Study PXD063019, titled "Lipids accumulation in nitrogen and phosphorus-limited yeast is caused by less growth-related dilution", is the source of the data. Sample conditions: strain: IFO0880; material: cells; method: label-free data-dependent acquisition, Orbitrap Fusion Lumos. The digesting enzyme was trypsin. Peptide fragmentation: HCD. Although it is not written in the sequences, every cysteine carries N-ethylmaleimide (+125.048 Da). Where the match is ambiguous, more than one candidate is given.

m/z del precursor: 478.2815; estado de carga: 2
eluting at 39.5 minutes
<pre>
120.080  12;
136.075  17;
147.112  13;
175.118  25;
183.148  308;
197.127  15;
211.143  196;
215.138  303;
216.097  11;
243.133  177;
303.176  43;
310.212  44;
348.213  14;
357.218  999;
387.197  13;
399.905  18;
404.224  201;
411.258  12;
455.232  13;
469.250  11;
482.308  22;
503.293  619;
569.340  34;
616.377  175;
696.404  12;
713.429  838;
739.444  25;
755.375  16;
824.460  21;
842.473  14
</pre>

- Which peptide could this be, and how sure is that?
  LEPIVTGAR
How sure: high

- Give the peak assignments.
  {"y1": 175.118, "int(PI-CO)": 183.148, "int(PI)": 211.143, "a2": 215.138, "b2": 243.133, "y3": 303.176, "int(PIV)": 310.212, "y7-H2O²⁺": 348.213, "y7²⁺": 357.218, "y4-NH3": 387.197, "y4": 404.224, "int(PIVT)": 411.258, "y5": 503.293, "y6": 616.377, "y7-NH3": 696.404, "y7": 713.429, "y8-H2O": 824.460, "y8": 842.473}